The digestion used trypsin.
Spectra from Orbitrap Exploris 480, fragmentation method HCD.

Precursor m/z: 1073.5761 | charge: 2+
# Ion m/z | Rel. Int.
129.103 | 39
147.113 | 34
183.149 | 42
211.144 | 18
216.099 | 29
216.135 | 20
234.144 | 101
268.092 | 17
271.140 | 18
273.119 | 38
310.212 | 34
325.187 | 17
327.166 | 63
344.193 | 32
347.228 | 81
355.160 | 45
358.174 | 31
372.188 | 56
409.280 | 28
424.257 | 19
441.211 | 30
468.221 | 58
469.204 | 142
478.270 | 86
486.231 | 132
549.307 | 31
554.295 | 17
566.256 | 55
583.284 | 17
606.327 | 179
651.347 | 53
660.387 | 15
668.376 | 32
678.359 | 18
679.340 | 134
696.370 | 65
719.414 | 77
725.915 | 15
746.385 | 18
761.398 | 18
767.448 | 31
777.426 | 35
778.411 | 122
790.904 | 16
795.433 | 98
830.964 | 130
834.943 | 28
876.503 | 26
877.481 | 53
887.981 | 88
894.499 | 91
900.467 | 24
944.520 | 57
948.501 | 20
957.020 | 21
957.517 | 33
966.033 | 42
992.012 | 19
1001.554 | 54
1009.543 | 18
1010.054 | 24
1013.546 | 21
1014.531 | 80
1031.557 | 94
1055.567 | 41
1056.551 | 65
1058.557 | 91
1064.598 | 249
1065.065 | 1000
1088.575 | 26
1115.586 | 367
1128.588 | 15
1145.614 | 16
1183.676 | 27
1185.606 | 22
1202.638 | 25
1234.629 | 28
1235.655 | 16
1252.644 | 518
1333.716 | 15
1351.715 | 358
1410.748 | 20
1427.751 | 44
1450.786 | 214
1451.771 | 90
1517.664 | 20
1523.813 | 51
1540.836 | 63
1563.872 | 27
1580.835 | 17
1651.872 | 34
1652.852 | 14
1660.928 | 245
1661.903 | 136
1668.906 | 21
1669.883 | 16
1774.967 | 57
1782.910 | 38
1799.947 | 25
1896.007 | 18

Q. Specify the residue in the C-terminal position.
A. K, that is, lysine.

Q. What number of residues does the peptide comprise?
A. Length: 22 residues.

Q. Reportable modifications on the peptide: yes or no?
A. No.

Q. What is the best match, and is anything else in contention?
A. QSGVNPIVVHGGGPQIGAMLSK
Chance of being right: 0.99

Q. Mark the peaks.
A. y1-H2O 129.103; y1 147.113; int. PI-CO 183.149; int. PI 211.144; b2 216.099; y2-H2O 216.135; y2 234.144; int. GVN 271.140; b3 273.119; int. PIV 310.212; int. NPI 325.187; a4 344.193; y3 347.228; b4-NH3 355.160; int. SGVN 358.174; b4 372.188; int. PIVV 409.280; int. VNPI 424.257; b5-H2O 468.221; b5-NH3 469.204; y4 478.270; b5 486.231; y5 549.307; b6-NH3 566.256; b6 583.284; y6 606.327; a7 668.376; b7-H2O 678.359; b7-NH3 679.340; b7 696.370; y7 719.414; b8-H2O 777.426; b8-NH3 778.411; b17-NH3²⁺ 790.904; b8 795.433; y17²⁺ 830.964; b18²⁺ 834.943; b9-H2O 876.503; b9-NH3 877.481; y18²⁺ 887.981; b9 894.499; b19²⁺ 900.467; y9 944.520; b20-NH3²⁺ 948.501; b20²⁺ 957.020; y20-NH3²⁺ 957.517; y20²⁺ 966.033; b21-NH3²⁺ 992.012; y10 1001.554; y21²⁺ 1009.543; b10-H2O 1013.546; b10-NH3 1014.531; b10 1031.557; y11 1058.557; precursor-NH3²⁺ 1065.065; b11 1088.575; y12 1115.586; b12-NH3 1128.588; b12 1145.614; b13-NH3 1185.606; b13 1202.638; y13-H2O 1234.629; y13 1252.644; y14-H2O 1333.716; y14 1351.715; b15 1427.751; y15 1450.786; b16-NH3 1523.813; b16 1540.836; y16 1563.872; b17-NH3 1580.835; b18-NH3 1651.872; y17 1660.928; b18 1668.906; y18 1774.967; b19-NH3 1782.910; b19 1799.947; b20-NH3 1896.007

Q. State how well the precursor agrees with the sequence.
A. Error +0.6 ppm vs. calculated m/z 1073.5755.